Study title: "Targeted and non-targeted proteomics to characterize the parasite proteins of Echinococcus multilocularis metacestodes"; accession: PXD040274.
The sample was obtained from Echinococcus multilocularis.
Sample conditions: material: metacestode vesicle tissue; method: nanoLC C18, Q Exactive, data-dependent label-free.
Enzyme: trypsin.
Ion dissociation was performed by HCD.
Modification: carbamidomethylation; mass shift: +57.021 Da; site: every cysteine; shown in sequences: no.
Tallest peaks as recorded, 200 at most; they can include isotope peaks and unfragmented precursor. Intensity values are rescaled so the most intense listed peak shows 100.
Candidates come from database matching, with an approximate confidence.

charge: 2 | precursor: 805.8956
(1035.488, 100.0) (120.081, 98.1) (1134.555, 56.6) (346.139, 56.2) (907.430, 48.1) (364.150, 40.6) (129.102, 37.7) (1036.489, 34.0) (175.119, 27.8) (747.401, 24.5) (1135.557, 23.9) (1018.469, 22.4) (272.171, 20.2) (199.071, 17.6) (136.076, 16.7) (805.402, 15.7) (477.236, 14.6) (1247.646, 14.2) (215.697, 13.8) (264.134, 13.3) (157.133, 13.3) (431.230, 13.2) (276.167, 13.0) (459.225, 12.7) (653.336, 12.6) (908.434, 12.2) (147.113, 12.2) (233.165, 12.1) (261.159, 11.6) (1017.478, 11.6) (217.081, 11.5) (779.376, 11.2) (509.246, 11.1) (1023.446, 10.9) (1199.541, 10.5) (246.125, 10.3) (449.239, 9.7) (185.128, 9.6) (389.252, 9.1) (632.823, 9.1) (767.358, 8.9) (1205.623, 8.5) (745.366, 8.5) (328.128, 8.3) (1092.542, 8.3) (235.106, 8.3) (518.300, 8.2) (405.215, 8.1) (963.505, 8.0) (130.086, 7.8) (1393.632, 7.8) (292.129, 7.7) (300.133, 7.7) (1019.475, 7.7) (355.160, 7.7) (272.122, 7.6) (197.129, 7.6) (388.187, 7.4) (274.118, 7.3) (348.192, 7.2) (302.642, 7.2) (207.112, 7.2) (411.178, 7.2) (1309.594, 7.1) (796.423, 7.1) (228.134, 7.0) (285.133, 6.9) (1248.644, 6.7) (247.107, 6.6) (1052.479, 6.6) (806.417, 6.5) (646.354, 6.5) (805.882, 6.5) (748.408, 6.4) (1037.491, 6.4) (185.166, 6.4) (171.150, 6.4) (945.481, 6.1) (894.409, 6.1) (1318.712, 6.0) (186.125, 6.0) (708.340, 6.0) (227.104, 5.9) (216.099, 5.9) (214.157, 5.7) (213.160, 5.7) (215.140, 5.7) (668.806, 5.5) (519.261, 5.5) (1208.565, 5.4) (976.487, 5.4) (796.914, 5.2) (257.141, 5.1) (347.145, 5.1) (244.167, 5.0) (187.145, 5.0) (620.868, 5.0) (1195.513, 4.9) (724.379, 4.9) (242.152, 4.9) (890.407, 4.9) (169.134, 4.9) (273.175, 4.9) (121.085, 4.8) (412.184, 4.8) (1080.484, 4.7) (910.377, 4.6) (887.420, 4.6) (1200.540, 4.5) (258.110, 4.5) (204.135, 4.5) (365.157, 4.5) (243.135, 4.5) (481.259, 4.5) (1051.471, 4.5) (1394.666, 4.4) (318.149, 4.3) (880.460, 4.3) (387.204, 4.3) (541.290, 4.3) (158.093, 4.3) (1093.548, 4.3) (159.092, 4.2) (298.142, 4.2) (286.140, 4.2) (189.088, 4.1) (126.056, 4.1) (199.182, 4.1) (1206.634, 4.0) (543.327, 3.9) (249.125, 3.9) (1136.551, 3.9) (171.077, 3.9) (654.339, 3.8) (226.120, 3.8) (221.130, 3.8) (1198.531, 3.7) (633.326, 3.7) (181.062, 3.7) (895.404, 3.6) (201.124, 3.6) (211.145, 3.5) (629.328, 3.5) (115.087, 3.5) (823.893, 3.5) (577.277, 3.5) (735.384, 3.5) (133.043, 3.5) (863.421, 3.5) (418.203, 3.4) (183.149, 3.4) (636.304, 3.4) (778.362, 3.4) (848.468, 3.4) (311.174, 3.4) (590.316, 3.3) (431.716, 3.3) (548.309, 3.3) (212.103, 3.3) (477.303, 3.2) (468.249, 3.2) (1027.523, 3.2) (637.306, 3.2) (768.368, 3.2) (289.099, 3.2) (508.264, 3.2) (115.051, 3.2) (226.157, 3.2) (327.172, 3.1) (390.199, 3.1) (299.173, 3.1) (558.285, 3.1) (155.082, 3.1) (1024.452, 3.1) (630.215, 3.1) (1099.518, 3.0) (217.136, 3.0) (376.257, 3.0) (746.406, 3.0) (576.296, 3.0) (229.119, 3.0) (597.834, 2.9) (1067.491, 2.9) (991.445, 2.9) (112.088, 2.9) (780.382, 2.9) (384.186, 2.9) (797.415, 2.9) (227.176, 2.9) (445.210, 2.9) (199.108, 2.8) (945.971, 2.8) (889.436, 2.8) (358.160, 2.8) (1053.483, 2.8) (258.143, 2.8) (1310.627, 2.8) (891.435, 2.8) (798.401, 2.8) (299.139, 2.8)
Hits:
1. ESFLVQCTQEITR [confident, 99%]
Monoisotopic mass: 1609.7770 Da; Intensity explained: 51%; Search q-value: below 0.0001; Protein: Exocyst complex component 3 (EmuJ_000970300, A0A068YBW3); Position in protein: 457-469; Observed mass: 1609.777 Da; Order not fixed by the main ion series: E1-S2
Ions assigned:
* 112.088 = immonium R-NH3
* 120.081 = immonium F
* 121.085 = immonium F isotope
* 133.043 = immonium C(cam)
* 158.093 = y1-NH3
* 175.119 = y1
* 185.166 = LV-CO internal
* 187.145 = IT-CO internal
* 189.088 = a2
* 197.129 = IT-H2O internal
* 199.071 = b2-H2O
* 207.112 = SF-CO internal
* 213.160 = LV internal
* 215.140 = IT internal
* 217.081 = b2
* 228.134 = VQ internal
* 233.165 = FL-CO internal
* 235.106 = SF internal
* 243.135 = EI internal
* 258.110 = QE internal
* 261.159 = FL internal
* 276.167 = y2
* 289.099 = QC internal
* 346.139 = b3-H2O
* 347.145 = b3-H2O isotope
* 348.192 = SFL internal
* 364.150 = b3
* 365.157 = b3 isotope
* 389.252 = y3
* 445.210 = y7-H2O²⁺
* 449.239 = a4
* 459.225 = b4-H2O
* 477.236 = b4
* 509.246 = y8-H2O²⁺
* 518.300 = y4
* 629.328 = y5-NH3
* 646.354 = y5
* 747.401 = y6
* 748.408 = y6 isotope
* 890.407 = y7-NH3
* 907.430 = y7
* 908.434 = y7 isotope
* 1017.478 = y8-H2O
* 1018.469 = y8-NH3
* 1019.475 = y8-NH3 isotope
* 1035.488 = y8
* 1036.489 = y8 isotope
* 1037.491 = y8 2nd isotope
* 1134.555 = y9
* 1135.557 = y9 isotope
* 1136.551 = y9 2nd isotope
* 1247.646 = y10
* 1248.644 = y10 isotope